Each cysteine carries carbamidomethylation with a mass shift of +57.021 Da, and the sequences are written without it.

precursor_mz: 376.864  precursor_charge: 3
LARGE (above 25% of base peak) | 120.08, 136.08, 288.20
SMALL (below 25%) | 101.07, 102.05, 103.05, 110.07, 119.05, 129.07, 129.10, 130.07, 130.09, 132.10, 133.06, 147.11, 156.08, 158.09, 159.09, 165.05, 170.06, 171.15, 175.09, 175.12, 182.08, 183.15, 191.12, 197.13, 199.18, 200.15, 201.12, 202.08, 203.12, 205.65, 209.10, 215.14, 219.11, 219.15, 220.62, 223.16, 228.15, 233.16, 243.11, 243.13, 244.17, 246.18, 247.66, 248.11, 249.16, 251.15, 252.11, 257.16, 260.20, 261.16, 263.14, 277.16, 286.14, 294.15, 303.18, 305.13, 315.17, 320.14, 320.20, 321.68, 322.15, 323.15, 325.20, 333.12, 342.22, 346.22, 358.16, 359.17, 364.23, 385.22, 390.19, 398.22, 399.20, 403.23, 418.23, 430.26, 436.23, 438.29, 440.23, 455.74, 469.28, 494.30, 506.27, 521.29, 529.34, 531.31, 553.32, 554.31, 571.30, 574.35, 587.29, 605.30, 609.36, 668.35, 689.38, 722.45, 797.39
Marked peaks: y1 +R = 175.12, y2 +Q = 303.18, y3 +H = 440.23, y3^2 = 220.62, y4 +I = 553.32, y4^2 = 277.16, y5 +D = 668.35, y6 +E = 797.39, y6^2 = 399.20, y7^2 +L = 455.74, b2 +AF = 219.11, y1-NH3 = 158.09, y6-H2O^2 = 390.19, a2 = 191.12, internal LED = 358.16, imm(Q) = 101.07, imm(E) = 102.05, imm(H) = 110.07, imm(F) = 120.08
Call: AFLEDIHQR [very likely]
Modified residues: none
Calculated monoisotopic mass: 1127.5724 Da
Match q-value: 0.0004
Protein: Vesicle-associated membrane protein 711 (VAMP711, O49377)
Species: Arabidopsis thaliana
Residues the ladder does not order: A1-F2

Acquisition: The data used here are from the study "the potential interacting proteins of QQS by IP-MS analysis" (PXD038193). Sampled organism(s): Arabidopsis thaliana. Conditions of this sample: material: anthers; time: flower stage 12-15; genotype: QQS overexpression (35S:QQS-GFP); extract: anti-GFP immunoprecipitation. Proteins were subjected to digestion with trypsin. Fragmentation was carried out by HCD, with LTQ as the instrument.